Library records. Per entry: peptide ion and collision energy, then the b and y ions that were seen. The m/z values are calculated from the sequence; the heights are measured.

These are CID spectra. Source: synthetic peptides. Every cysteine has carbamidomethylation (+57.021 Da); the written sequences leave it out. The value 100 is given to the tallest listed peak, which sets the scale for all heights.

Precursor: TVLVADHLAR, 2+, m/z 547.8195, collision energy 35
	(175.119 2) <y1>
	(201.123 18) <b2>
	(246.156 4) <y2>
	(314.207 22) <b3>
	(341.685 9) <y6++>
	(359.240 5) <y3>
	(391.219 19) <y7++>
	(413.276 7) <b4>
	(447.761 100) <y8++>
	(484.313 2) <b5>
	(496.299 18) <y4>
	(497.296 9) <y9++>
	(599.340 2) <b6>
	(611.326 21) <y5>
	(682.363 66) <y6>
	(736.399 3) <b7>
	(781.432 37) <y7>
	(849.483 4) <b8>
	(894.516 38) <y8>
	(920.520 4) <b9>

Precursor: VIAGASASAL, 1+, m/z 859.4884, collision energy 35
	(412.255 6) <b5>
	(448.240 4) <y5>
	(499.287 7) <b6>
	(519.277 3) <y6>
	(570.325 30) <b7>
	(576.299 14) <y7>
	(647.336 36) <y8>
	(657.357 32) <b8>
	(728.394 100) <b9>

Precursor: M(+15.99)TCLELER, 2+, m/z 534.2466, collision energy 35
	(175.119 12) <y1>
	(249.090 31) <b2>
	(273.648 1) <y4++>
	(304.162 33) <y2>
	(409.121 32) <b3>
	(410.205 13) <y6++>
	(417.246 50) <y3>
	(460.729 1) <y7++>
	(522.205 20) <b4>
	(546.288 70) <y4>
	(651.248 18) <b5>
	(659.372 62) <y5>
	(764.332 10) <b6>
	(819.403 100) <y6>
	(893.374 11) <b7>
	(920.451 13) <y7>

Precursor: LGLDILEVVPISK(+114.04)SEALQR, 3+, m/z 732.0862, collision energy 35
	(244.153 1) <y4++>
	(284.197 3) <b3>
	(303.178 3) <y2>
	(352.190 2) <y6++>
	(399.224 15) <b4>
	(416.262 5) <y3>
	(473.259 4) <y7++>
	(487.299 7) <y4>
	(512.308 16) <b5>
	(516.775 7) <y8++>
	(573.317 3) <y9++>
	(616.341 7) <y5>
	(621.844 100) <y10++>
	(625.392 14) <b6>
	(671.378 33) <y11++>
	(703.373 22) <y6>
	(720.912 18) <y12++>
	(746.443 2) <b13++>
	(754.435 5) <b7>
	(785.433 50) <y13++>
	(789.959 4) <b14++>
	(841.975 43) <y14++>
	(853.503 12) <b8>
	(854.480 8) <b15++>
	(889.999 12) <b16++>
	(898.517 24) <y15++>
	(945.511 9) <y7>
	(946.541 4) <b17++>
	(952.571 15) <b9>
	(956.031 18) <y16++>
	(1010.570 3) <b18++>
	(1012.573 9) <y17++>
	(1032.543 6) <y8>
	(1041.084 13) <y18++>
	(1049.624 2) <b10>
	(1162.708 4) <b11>
	(1242.680 14) <y10>
	(1341.749 3) <y11>

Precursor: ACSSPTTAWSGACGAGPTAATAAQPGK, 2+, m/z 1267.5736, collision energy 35
	(429.246 5) <y4>
	(500.283 11) <y5>
	(571.320 6) <y6>
	(599.315 1) <y14++>
	(604.240 3) <b6>
	(672.367 23) <y7>
	(679.330 2) <y15++>
	(705.287 4) <b7>
	(714.849 1) <y16++>
	(743.405 16) <y8>
	(776.324 6) <b8>
	(786.875 1) <y18++>
	(814.442 9) <y9>
	(879.915 3) <y19++>
	(915.489 3) <y10>
	(962.404 14) <b9>
	(965.957 2) <y21++>
	(1012.542 29) <y11>
	(1016.481 2) <y22++>
	(1049.436 10) <b10>
	(1065.008 55) <y23++>
	(1069.564 100) <y12>
	(1106.457 4) <b11>
	(1108.524 9) <y24++>
	(1140.601 13) <y13>
	(1152.040 12) <y25++>
	(1177.494 13) <b12>
	(1197.622 36) <y14>
	(1232.055 5) <y26++>
	(1337.525 9) <b13>
	(1357.653 38) <y15>
	(1394.546 3) <b14>
	(1428.690 9) <y16>
	(1465.583 32) <b15>
	(1485.711 43) <y17>
	(1522.605 7) <b16>
	(1572.744 80) <y18>
	(1720.705 6) <b18>
	(1758.823 58) <y19>
	(1791.743 6) <b19>
	(1829.860 18) <y20>
	(1862.780 9) <b20>
	(1930.908 6) <y21>
	(1963.827 6) <b21>

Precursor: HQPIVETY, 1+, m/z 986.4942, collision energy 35
	(412.171 2) <y3>
	(476.262 5) <b4>
	(511.240 3) <y4>
	(575.330 13) <b5>
	(704.373 21) <b6>
	(721.377 100) <y6>
	(805.420 20) <b7>
	(849.435 11) <y7>

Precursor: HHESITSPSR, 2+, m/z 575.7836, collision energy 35
	(275.125 27) <b2>
	(359.204 2) <y3>
	(404.168 3) <b3>
	(446.236 4) <y4>
	(507.254 100) <y9++>
	(547.283 8) <y5>
	(604.284 2) <b5>
	(660.367 4) <y6>
	(705.331 1) <b6>
	(747.400 25) <y7>
	(792.363 1) <b7>
	(876.442 68) <y8>
	(1013.501 7) <y9>

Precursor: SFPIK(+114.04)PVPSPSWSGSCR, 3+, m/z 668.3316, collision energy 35
	(235.108 8) <b2>
	(376.661 4) <y6++>
	(422.182 2) <y3>
	(442.255 4) <b7++>
	(445.245 2) <b4>
	(468.703 26) <y8++>
	(479.203 13) <y4>
	(534.298 2) <b9++>
	(560.746 40) <y10++>
	(566.235 13) <y5>
	(582.824 2) <b10++>
	(610.280 4) <y11++>
	(626.340 2) <b11++>
	(658.806 25) <y12++>
	(687.382 13) <b5>
	(719.380 4) <b12++>
	(752.314 6) <y6>
	(762.896 4) <b13++>
	(779.875 6) <y13++>
	(834.923 2) <b15++>
	(836.417 6) <y14++>
	(839.346 4) <y7>
	(883.504 13) <b7>
	(884.944 100) <y15++>
	(936.399 8) <y8>
	(1023.431 2) <y9>
	(1067.588 2) <b9>
	(1120.484 6) <y10>

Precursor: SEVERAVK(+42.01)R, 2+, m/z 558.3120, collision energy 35
	(175.119 11) <y1>
	(217.082 13) <b2>
	(258.169 1) <y4++>
	(316.150 3) <b3>
	(336.219 32) <y5++>
	(336.669 7) <b6++>
	(345.224 8) <y2>
	(400.741 2) <y6++>
	(444.293 8) <y3>
	(445.193 3) <b4>
	(450.275 100) <y7++>
	(471.256 2) <b8++>
	(514.796 4) <y8++>
	(515.330 25) <y4>
	(601.294 8) <b5>
	(672.331 4) <b6>
	(771.400 21) <b7>
	(941.505 32) <b8>

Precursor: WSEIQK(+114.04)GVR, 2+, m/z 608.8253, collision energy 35
	(175.119 9) <y1>
	(274.187 23) <y2>
	(331.209 71) <y3>
	(351.206 3) <y5++>
	(403.161 26) <b3>
	(407.748 5) <y6++>
	(472.270 23) <y7++>
	(516.245 53) <b4>
	(521.769 4) <b8++>
	(573.347 62) <y4>
	(644.304 11) <b5>
	(701.405 100) <y5>
	(814.489 63) <y6>
	(886.442 32) <b6>
	(943.463 73) <b7>
	(1030.564 24) <y8>
	(1042.532 35) <b8>

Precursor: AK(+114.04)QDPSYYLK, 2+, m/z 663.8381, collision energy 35
	(260.197 7) <y2>
	(314.182 28) <b2>
	(327.664 1) <b5++>
	(337.181 3) <y5++>
	(371.180 3) <b6++>
	(385.708 3) <y6++>
	(423.260 14) <y3>
	(442.241 22) <b3>
	(443.221 8) <y7++>
	(507.251 3) <y8++>
	(534.243 9) <b8++>
	(557.268 50) <b4>
	(586.324 8) <y4>
	(590.785 8) <b9++>
	(628.320 32) <y9++>
	(654.321 100) <b5>
	(673.356 1) <y5>
	(741.353 4) <b6>
	(770.408 89) <y6>
	(885.435 42) <y7>
	(904.416 14) <b7>
	(1013.494 84) <y8>
	(1067.479 13) <b8>
	(1180.563 18) <b9>

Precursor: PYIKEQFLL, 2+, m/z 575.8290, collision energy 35
	(245.186 11) <y2>
	(261.123 36) <b2>
	(374.207 24) <b3>
	(380.205 3) <b6++>
	(389.229 3) <y6++>
	(392.254 4) <y3>
	(445.771 9) <y7++>
	(453.740 23) <b7++>
	(502.302 17) <b4>
	(510.282 100) <b8++>
	(520.313 3) <y4>
	(631.345 9) <b5>
	(649.356 3) <y5>
	(759.404 25) <b6>
	(777.451 24) <y6>
	(890.535 48) <y7>
	(906.472 32) <b7>
	(1019.556 12) <b8>
	(1053.598 8) <y8>

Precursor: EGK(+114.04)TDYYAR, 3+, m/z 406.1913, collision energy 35
	(175.119 10) <y1>
	(205.113 8) <y3++>
	(246.156 37) <y2>
	(286.645 31) <y4++>
	(323.146 2) <b5++>
	(344.158 12) <y5++>
	(394.682 100) <y6++>
	(409.219 9) <y3>
	(486.209 3) <b7++>
	(544.262 1) <y8++>
	(572.283 23) <y4>
	(687.310 4) <y5>